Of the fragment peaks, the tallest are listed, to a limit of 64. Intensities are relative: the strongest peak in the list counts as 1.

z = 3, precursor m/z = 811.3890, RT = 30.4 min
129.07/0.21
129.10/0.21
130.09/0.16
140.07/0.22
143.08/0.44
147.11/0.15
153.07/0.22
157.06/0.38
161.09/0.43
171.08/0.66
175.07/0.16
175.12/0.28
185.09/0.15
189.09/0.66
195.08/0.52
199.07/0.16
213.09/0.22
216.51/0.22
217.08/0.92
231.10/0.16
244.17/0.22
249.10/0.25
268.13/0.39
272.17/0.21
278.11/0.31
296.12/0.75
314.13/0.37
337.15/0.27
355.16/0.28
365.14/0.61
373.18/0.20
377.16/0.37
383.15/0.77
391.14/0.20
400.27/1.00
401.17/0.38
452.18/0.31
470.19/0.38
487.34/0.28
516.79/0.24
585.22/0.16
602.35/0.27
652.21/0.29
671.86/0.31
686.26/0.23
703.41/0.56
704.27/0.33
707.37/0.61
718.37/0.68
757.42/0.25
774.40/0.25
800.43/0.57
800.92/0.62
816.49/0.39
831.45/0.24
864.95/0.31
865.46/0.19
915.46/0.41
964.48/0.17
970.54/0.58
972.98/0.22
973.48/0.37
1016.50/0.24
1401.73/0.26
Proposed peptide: (-17.03)-QTTSSDTESVASERPVTASDRPK, 0.99
Mods: cyclisation to pyroglutamate on the N-terminus | Formula: C98H162N30O42 | Theoretical neutral mass: 2431.1463 Da | Precursor error: -0.5 ppm | Bonds covered: 13 of 22 | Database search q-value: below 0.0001 | Observed mass: 2431.145 Da | Stretches of unproven order: Q1-T2, D6-T7, S9-V10, S12-R14, P15-V16, T17-D20
Fragment annotation:
129.07/0.21 "?"
129.10/0.21 "y1-H2O"
130.09/0.16 "y1-NH3"
140.07/0.22 "?"
143.08/0.44 "?"
147.11/0.15 "y1"
153.07/0.22 "?"
157.06/0.38 "int(SS-H2O)"
161.09/0.43 "int(TS-CO)"
171.08/0.66 "int(TS-H2O)"
175.07/0.16 "int(SS)"
175.12/0.28 "?"
185.09/0.15 "a2"
189.09/0.66 "int(TS)"
195.08/0.52 "b2-H2O"
199.07/0.16 "int(DT-H2O)"
213.09/0.22 "b2"
216.51/0.22 "?"
217.08/0.92 "int(DT)"
231.10/0.16 "int(TE)"
244.17/0.22 "y2"
249.10/0.25 "?"
268.13/0.39 "?"
272.17/0.21 "?"
278.11/0.31 "?"
296.12/0.75 "b3-H2O"
314.13/0.37 "b3"
337.15/0.27 "?"
355.16/0.28 "?"
365.14/0.61 "?"
373.18/0.20 "?"
377.16/0.37 "?"
383.15/0.77 "b4-H2O"
391.14/0.20 "int(TSSD)"
400.27/1.00 "y3"
401.17/0.38 "b4"
452.18/0.31 "?"
470.19/0.38 "b5-H2O"
487.34/0.28 "?"
516.79/0.24 "?"
585.22/0.16 "b6-H2O"
602.35/0.27 "?"
652.21/0.29 "?"
671.86/0.31 "y12^2+"
686.26/0.23 "b7-H2O"
703.41/0.56 "?"
704.27/0.33 "b7"
707.37/0.61 "y13^2+"
718.37/0.68 "?"
757.42/0.25 "?"
774.40/0.25 "y7"
800.43/0.57 "y15^2+"
800.92/0.62 "y15^2+ isotope"
816.49/0.39 "?"
831.45/0.24 "?"
864.95/0.31 "y16^2+"
865.46/0.19 "?"
915.46/0.41 "?"
964.48/0.17 "y18-NH3^2+"
970.54/0.58 "y9"
972.98/0.22 "y18^2+"
973.48/0.37 "y18^2+ isotope"
1016.50/0.24 "y19^2+"
1401.73/0.26 "?"

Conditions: Species listed for the study: Candida albicans and Proteus mirabilis HI4320. Recorded for this sample: strain: HI4320; medium: KBM cell culture medium; treatment: none (unconditioned medium); time: 5 h. For digestion, trypsin was used. MS/MS acquired on Q Exactive HF.